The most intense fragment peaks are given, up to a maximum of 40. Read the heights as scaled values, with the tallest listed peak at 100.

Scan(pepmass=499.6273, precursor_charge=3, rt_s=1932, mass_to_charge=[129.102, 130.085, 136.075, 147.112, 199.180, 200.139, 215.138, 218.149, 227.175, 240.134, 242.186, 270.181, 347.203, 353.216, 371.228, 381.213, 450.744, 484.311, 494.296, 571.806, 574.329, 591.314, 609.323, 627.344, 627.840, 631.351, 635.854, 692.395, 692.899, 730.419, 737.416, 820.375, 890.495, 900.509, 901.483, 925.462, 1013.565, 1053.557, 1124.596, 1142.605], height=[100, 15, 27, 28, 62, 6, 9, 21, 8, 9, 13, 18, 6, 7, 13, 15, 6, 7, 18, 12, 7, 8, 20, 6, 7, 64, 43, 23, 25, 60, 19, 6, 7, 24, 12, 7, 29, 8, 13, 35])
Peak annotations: [(147.112, "y1 +K"), (218.149, "y2 +A"), (381.213, "y3 +Y"), (494.296, "y4 +L"), (609.323, "y5 +D"), (737.416, "y6 +K"), (450.744, "y7++ +Y"), (1013.565, "y8 +I"), (1142.605, "y9 +E"), (571.806, "y9++"), (635.854, "y10++ +K"), (692.395, "y11++ +I"), (227.175, "b2 +II"), (484.311, "b4 +KE"), (129.102, "y1-H2O"), (130.085, "y1-NH3"), (200.139, "y2-H2O"), (591.314, "y5-H2O"), (1124.596, "y9-H2O"), (627.344, "y10-NH3++"), (199.180, "a2"), (242.186, "internal-IK"), (353.216, "internal-IKE-H2O"), (371.228, "internal-IKE"), (136.075, "immonium Y"), (627.840, "y10-NH3++ 13C"), (692.899, "y11++ 13C")]
Interpretation: IIKEIYKDLYAK, 0.99
Modifications: none
Bonds covered: 11 of 11
Taxon: Flavobacterium johnsoniae
Precursor neutral mass: 1495.860 Da
Residues the ladder does not order: none
Further peaks fit a co-eluting peptide: VGIVGNLATR (2+, m/z 500.30): b3 270.181, y3 347.203, y5 574.329, y6 631.351, y7 730.419

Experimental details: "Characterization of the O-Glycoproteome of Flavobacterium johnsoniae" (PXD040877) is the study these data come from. Material from Flavobacterium johnsoniae UW101 was analysed. Sample conditions: strain: UW101; extract: SDS-PAGE gel bands, trypsin digest. The digest was prepared with trypsin. Run on Orbitrap Fusion Lumos.